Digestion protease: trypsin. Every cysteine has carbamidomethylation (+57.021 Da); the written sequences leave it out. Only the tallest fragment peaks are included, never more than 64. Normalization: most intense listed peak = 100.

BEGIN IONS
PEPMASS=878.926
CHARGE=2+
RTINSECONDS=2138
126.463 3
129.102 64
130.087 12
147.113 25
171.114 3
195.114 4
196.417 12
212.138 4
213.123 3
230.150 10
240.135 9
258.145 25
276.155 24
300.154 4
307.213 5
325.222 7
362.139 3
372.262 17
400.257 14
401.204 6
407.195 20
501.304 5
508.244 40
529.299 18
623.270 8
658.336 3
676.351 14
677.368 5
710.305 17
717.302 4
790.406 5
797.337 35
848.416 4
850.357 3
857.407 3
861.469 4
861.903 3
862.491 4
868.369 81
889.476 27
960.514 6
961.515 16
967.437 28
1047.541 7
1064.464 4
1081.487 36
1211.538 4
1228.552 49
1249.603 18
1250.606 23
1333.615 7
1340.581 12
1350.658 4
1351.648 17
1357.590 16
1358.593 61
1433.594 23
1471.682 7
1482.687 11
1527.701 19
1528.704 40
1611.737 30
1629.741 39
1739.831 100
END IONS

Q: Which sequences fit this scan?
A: KTGIEFNVASSDTMEK
Confidence: almost certain, 99%

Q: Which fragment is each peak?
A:
129.102 → y1-H2O
130.087 → y1-NH3
147.113 → y1
171.114 → int GI
212.138 → b2-H2O
213.123 → b2-NH3
230.150 → b2
258.145 → y2-H2O
276.155 → y2
300.154 → int GIE
362.139 → int TME
372.262 → a4
400.257 → b4
401.204 → int TGIE
407.195 → y3
501.304 → a5
508.244 → y4
529.299 → b5
623.270 → y5
710.305 → y6
790.406 → b7
797.337 → y7
850.357 → y8-H2O
868.369 → y8
889.476 → b8
960.514 → b9
967.437 → y9
1047.541 → b10
1064.464 → y10-NH3
1081.487 → y10
1211.538 → y11-NH3
1228.552 → y11
1249.603 → b12
1250.606 → b12 13C
1333.615 → b13-NH3
1340.581 → y12-NH3
1350.658 → b13
1357.590 → y12
1527.701 → y14
1611.737 → y15-NH3

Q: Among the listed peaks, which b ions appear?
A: b2, b4, b5, b7, b8, b9, b10, b12 and b13.

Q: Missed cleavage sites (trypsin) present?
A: Missed sites: 1, after K1.